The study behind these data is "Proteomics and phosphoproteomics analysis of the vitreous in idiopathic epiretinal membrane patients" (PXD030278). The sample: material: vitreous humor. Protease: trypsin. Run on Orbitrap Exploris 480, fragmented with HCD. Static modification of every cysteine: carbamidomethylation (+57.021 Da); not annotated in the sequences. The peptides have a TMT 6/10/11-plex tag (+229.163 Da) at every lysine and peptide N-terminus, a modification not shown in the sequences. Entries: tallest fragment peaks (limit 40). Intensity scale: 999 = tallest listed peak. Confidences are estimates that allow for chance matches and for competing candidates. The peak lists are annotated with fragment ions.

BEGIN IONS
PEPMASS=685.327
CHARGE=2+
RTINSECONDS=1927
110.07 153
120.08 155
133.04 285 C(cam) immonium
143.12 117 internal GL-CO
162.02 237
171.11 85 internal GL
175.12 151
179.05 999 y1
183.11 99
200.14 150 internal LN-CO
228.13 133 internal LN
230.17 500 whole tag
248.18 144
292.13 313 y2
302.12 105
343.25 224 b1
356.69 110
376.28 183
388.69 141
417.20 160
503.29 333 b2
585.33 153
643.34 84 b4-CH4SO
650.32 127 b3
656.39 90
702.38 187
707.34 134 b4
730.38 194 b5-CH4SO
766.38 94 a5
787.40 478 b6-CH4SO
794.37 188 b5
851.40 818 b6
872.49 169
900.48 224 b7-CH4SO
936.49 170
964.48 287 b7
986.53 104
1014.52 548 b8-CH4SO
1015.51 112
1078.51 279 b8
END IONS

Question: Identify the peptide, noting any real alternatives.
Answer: LCM[Oxidation]GSGLNLC (99%)